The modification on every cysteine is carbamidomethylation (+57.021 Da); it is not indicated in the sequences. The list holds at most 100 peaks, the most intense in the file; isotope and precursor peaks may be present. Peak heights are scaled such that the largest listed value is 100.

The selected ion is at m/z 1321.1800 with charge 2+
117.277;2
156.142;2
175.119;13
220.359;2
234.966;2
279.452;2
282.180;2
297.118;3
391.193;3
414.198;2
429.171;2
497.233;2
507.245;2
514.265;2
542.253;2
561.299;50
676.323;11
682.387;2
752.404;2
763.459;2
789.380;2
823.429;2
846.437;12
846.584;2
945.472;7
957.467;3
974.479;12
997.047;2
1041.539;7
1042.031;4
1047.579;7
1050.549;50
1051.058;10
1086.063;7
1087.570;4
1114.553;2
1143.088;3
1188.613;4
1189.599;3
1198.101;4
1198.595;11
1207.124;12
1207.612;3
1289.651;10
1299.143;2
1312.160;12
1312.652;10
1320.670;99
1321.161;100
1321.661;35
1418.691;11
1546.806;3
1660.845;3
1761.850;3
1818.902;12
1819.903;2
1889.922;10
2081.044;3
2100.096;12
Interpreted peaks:
175.119 y1 +R
391.193 y3 +SE
561.299 y5 +GL
676.323 y6 +D
846.437 y8 +GL
974.479 y9 +Q
1087.570 y10 +I
1188.613 y11 +T
1289.651 y12 +T
1418.691 y13 +E
1546.806 y14 +K
1660.845 y15 +N
1818.902 y17 +GT
1889.922 y18 +A
945.472 y18^2
2100.096 y20 +PL
1050.549 y20^2
1086.063 y21^2 +A
1143.088 y23^2 +GG
1207.124 y24^2 +Q
414.198 b4
542.253 b6 +GA
752.404 b8 +PL
823.429 b9 +A
2081.044 b21
957.467 y9-NH3
1041.539 y20-H2O^2
1198.101 y24-H2O^2
1198.595 y24-NH3^2
1312.160 p-H2O^2
282.180 internal APL
1051.058 y20^2+i
1312.652 p-H2O^2+i
1819.903 y17+i
Call: LDQGGAPLAGTNKETTIQGLDGLSER
Confidence: 0.99
PTMs: none
Explained intensity: 53%
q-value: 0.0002
Measured neutral mass: 2640.345 Da

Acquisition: The biological source of the sample is Homo sapiens. Sample details: run type: fraction series; material: kidney cortex biopsy, pooled; fraction: gel slice 15. The digestion used trypsin. Recorded on Q Exactive HF.